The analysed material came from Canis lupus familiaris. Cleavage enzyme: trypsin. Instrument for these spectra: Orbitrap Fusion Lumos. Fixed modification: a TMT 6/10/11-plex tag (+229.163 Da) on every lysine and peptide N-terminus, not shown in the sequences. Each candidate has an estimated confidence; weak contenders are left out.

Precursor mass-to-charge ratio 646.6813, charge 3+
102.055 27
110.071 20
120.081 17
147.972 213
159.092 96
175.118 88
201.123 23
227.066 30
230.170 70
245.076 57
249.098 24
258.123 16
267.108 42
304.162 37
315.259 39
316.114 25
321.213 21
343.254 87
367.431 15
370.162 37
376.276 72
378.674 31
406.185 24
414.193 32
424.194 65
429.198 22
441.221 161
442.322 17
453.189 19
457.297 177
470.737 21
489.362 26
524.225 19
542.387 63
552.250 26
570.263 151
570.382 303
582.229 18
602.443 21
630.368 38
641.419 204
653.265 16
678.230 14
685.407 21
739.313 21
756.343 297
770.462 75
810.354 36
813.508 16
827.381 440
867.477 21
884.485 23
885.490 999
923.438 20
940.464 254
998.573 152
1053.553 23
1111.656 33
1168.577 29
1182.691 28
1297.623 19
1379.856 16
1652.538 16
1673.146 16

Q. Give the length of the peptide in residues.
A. Peptide length = 14 residues.

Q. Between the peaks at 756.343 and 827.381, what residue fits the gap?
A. For a gap of 71.038, the match is alanine (A), with residue mass 71.037.

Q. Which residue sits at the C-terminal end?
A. Arginine [R].

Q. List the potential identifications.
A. INLAEDILAWEHER (confident)

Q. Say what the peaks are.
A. y_1 (175.118), y_2 (304.162), y_3 (441.221), y_4 (570.263), y_5 (756.343), y_5²⁺ (378.674), y_6 (827.381), y_6²⁺ (414.193), y_7 (940.464), y_7²⁺ (470.737), y_8 (1053.553), y_9 (1168.577), y_10 (1297.623), b_1 (343.254), b_2 (457.297), b_3 (570.382), b_4 (641.419), b_5 (770.462), b_6 (885.490), b_7 (998.573), b_8 (1111.656), b_9 (1182.691), y_3-NH3 (424.194), y_4-H2O (552.250), y_5-NH3 (739.313), y_5-NH3²⁺ (370.162), y_6-NH3 (810.354), y_7-NH3 (923.438), b_6-H2O (867.477), a_1 (315.259), a_3 (542.387), int ED-H2O (227.066), int ED (245.076), int EH-H2O (249.098), int AW (258.123), int EH (267.108), int AED (316.114), int LAED (429.198), int WEH (453.189), int AWEH (524.225), int WEHE (582.229), imm E (102.055), imm H (110.071), imm W (159.092), tag ion (230.170)